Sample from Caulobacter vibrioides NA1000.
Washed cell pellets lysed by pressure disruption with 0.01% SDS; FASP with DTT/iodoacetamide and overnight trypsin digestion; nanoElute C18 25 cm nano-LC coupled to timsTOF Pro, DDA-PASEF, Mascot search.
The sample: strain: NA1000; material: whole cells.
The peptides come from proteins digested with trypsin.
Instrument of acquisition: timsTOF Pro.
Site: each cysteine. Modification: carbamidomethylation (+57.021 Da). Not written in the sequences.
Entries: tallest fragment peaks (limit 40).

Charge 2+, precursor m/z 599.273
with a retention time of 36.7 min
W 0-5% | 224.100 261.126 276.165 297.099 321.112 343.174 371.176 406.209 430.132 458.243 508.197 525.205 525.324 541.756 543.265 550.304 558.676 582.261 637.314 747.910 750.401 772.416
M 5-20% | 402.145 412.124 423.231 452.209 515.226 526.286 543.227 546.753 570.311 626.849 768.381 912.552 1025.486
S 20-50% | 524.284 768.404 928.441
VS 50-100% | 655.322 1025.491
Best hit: DGPCLMTFTR, 99%
Elemental formula: C50H80N14O16S2; Monoisotopic mass: 1196.5318 Da; Matched intensity: 78%; Cleavages seen: 8 of 9; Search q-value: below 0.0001; From protein: DUF2939 domain-containing protein (CCNA_00039, A0A0H3C4C3); Taxon: Caulobacter vibrioides; Observed mass: 1196.531 Da
Peak annotations:
y5 655.32
y8 1025.49
y6 768.40
y4 524.28
y7 928.44
b5 543.23
a4 402.15
y3 423.23
a5 515.23
b4-H2O 412.12
internal PCL 371.18
b5-H2O 525.21
y3-NH3 406.21
y5-H2O 637.31
y6-H2O 750.40
y9++ 541.76
y2 276.17
b4 430.13